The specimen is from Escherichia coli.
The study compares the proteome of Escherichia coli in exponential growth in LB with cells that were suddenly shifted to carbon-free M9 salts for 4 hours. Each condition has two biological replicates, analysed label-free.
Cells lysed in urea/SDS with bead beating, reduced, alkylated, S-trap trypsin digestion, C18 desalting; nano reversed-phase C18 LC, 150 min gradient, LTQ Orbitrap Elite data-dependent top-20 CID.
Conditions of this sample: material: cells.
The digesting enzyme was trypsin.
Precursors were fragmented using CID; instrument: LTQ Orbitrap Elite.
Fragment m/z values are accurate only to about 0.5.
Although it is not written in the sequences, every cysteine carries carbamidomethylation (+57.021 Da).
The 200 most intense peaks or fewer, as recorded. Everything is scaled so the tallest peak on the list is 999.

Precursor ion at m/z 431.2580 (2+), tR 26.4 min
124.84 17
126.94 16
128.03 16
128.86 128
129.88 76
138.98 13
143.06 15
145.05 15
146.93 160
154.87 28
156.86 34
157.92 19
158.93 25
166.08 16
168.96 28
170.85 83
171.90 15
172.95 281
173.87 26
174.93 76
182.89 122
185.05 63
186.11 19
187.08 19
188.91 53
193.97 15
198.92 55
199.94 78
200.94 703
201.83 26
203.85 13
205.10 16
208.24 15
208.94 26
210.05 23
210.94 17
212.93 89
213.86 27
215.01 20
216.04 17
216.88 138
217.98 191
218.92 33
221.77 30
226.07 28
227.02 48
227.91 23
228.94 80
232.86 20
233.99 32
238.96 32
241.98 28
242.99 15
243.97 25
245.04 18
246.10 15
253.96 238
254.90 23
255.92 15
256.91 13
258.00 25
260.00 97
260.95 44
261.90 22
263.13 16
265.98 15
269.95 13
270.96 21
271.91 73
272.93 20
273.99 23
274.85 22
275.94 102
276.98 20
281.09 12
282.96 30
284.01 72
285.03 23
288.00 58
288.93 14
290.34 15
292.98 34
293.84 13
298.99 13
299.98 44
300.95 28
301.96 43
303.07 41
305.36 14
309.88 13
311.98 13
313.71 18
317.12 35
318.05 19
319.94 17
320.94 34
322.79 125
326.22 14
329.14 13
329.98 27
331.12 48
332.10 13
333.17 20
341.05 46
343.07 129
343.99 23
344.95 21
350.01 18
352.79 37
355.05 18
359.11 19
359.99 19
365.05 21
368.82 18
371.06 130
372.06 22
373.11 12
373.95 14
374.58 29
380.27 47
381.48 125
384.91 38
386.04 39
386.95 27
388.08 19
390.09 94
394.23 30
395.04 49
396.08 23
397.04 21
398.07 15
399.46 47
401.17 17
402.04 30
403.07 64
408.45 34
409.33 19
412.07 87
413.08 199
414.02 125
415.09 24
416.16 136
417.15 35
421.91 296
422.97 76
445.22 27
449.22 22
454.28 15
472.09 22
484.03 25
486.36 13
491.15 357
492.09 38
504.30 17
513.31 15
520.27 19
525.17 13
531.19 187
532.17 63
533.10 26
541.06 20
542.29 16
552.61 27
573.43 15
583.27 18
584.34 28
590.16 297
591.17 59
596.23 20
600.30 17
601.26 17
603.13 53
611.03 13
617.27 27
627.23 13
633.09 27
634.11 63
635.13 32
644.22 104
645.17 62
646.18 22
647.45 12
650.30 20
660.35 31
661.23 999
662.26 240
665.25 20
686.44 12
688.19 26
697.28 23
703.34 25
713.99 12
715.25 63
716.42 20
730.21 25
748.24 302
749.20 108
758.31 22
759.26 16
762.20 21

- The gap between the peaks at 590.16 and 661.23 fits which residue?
  The gap is 71.07, which matches alanine (A), residue mass 71.04.

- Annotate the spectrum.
  146.93 → y1
390.09 → y4
491.15 → y5
590.16 → y6
661.23 → y7
748.24 → y8
200.94 → b2
371.06 → b4
472.09 → b5
715.25 → b8
128.86 → y1-H2O
644.22 → y7-NH3
730.21 → y8-H2O
182.89 → b2-H2O
253.96 → b3-H2O
697.28 → b8-H2O
172.95 → a2
243.97 → a3
343.07 → a4
531.19 → a6
492.09 → y5 isotope
591.17 → y6 isotope
662.26 → y7 isotope
716.42 → b8 isotope
749.20 → y8 isotope

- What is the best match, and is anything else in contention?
  ISAVTSGVK
Conf.: very strong, 99%

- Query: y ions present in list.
  y1, y4, y5, y6, y7 and y8.

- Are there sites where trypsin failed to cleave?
  Zero missed sites.

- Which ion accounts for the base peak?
  Peak m/z 661.23 -> y7: the last 7 residues (AVTSGVK), charge 1+.

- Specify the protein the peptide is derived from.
  Replication-associated recombination protein A (rarA, P0AAZ6), residues 81 to 89.